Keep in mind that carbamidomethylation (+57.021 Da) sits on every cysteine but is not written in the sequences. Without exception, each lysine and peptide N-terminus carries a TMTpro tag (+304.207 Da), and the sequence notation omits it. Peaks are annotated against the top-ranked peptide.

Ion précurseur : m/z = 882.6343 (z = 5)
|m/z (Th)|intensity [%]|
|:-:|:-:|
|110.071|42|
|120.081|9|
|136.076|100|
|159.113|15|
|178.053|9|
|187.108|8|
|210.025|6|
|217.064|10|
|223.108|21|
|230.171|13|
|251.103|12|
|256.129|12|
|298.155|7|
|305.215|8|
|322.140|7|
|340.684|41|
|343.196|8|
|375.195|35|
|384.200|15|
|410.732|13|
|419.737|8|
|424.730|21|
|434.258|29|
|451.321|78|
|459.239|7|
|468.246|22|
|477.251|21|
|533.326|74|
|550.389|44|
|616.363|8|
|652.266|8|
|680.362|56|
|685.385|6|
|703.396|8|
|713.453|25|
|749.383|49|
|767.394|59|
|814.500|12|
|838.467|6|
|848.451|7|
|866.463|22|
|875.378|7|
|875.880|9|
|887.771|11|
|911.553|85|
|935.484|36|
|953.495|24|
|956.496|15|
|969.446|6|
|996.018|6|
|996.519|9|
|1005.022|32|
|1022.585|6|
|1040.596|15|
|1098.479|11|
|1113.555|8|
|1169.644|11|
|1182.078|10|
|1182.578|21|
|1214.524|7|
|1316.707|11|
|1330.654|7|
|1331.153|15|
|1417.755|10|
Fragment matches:
110.071  H immonium
120.081  F immonium
136.076  Y immonium
159.113  internal-SV-CO
187.108  internal-SV
223.108  internal-SY-CO
251.103  internal-SY
305.215  cleaved tag
434.258  b1
451.321  y1
533.326  b2
550.389  y2
616.363  b3-CH4SO
680.362  b3
703.396  b4-CH4SO
713.453  y3
749.383  b4-H2O
767.394  b4
814.500  y4
838.467  a5
848.451  b5-H2O
866.463  b5
911.553  y5
935.484  b6-H2O
953.495  b6
956.496  y13++
996.018  y14-H2O++
996.519  y14-H2O++ 13C
1005.022  y14++
1022.585  y6-H2O
1040.596  y6
1113.555  y16++
1169.644  y7
1182.078  y17++
1182.578  y17++ 13C
1316.707  y8
1417.755  y9
Best candidate: EVM(+15.99)SVSYSSTNLEWLHGCPPPYHTFEEPTYVK [very high, 99%]
Monoisotopic mass: 4408.1317 Da | Bonds covered: 19 of 31 | Protein: Cytochrome c oxidase subunit 1 (COX1, A0A075DCV7) | Residues: 481-512 | Taxon: Mus musculus | Order not shown by the fragments: Y7-L15, G17-C18, P20-H23

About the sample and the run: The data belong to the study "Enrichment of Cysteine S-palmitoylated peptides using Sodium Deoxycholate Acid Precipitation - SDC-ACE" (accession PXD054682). The study covers Acyrthosiphon pisum and Mus musculus. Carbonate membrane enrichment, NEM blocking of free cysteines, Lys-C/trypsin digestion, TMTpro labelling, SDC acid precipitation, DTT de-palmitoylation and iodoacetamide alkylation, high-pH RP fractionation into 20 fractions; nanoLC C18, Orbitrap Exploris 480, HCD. Sample details: material: tissue membrane protein fraction (pooled TMT mix of six tissues); tmt channels: kidney, heart, brain, liver, brown adipose tissue, white adipose tissue (2 replicates each), tissue mixture; extract: SDC-ACE enriched de-palmitoylated peptides; method: TMTpro labelling, high pH RP fractionation, Orbitrap Exploris 480, HCD; fraction: high pH fraction 05. The protease here was trypsin. Fragmented using HCD.